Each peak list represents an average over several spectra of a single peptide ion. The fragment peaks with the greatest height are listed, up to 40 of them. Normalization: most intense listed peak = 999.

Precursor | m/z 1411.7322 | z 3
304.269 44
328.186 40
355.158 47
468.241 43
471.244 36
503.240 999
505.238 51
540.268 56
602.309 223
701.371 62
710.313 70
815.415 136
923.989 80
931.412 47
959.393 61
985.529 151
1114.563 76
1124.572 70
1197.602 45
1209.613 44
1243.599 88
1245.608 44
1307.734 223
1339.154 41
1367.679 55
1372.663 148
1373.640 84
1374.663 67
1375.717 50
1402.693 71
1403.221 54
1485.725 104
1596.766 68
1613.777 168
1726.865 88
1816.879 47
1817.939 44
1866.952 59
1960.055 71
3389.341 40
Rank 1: VVELEKPHYIVPEIEAIATDM[Oxidation]LIQLEEEGLNVVPC[Carbamidomethyl]AR
P(correct): 90%
Modifications: oxidation on M21 and carbamidomethylation on C35
Intensity explained: 73%
Protein match: Formate-dependent phosphoribosylglycinamide formyltransferase (purT, P33221)
Residues: 70-106
Organism: Escherichia coli
Residues the ladder does not order: V1-E3, L4-V11, P12-A16, A18-M21, G29-L30, P34-R37
Identified fragments:
- b3, 328.186
- internal-VELE, 471.244
- y4, 503.240
- internal-PEIEA, 540.268
- y5, 602.309
- y6, 701.371
- y7, 815.415
- b16 2+, 923.989
- y9, 985.529
- y10, 1114.563
- b21 2+, 1197.602
- y11, 1243.599
- b22-NH3 2+, 1245.608
- b11, 1307.734
- y12, 1372.663
- y13, 1485.725
- y14-NH3, 1596.766
- y14, 1613.777
- y15, 1726.865
- b17, 1960.055

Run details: Biological source: Escherichia coli. The fragmentation method was HCD.